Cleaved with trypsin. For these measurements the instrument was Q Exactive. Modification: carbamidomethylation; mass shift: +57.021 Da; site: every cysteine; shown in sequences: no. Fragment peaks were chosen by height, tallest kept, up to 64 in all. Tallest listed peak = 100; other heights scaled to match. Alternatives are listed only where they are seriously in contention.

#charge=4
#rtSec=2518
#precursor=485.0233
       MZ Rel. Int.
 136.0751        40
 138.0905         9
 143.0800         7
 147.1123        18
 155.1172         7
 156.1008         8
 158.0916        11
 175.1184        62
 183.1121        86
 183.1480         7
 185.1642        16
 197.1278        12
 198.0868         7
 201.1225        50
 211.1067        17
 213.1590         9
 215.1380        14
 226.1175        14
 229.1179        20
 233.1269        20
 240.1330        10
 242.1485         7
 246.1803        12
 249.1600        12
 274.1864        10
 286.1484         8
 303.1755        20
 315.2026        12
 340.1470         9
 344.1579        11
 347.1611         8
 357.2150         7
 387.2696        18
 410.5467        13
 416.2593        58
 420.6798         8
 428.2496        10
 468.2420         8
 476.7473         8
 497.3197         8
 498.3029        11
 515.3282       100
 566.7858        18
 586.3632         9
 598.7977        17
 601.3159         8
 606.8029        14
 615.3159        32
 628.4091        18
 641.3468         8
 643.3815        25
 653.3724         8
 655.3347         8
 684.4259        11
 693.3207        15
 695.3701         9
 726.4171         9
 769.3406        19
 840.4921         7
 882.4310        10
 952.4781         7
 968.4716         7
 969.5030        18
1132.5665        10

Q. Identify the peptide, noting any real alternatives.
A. VEKAPEREQELLVLQR
Estimated confidence: very high

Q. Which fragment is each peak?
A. y4 515.3282, y1 175.1184, y3 416.2593, a2 201.1225, b2 229.1179, y2 303.1755, internal-PEREQE 769.3406, y5 628.4091, b2-18 211.1067, b10^2+ 598.7977, y4-17 498.3029, y1-17 158.0916, b4 428.2496, y2-17 286.1484, y4-18 497.3197, b11^2+ 655.3347, b3 357.2150

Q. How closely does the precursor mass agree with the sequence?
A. Using the theoretical m/z of 485.0258, one obtains an error of -5.2 ppm.

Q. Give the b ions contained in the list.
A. b2, b3, b4, b10 and b11.

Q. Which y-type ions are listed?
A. y1, y2, y3, y4 and y5.

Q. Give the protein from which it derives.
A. non-specific protein-tyrosine kinase (NITMOv2_3413, A0A0K2GFR4), residues 396 to 411.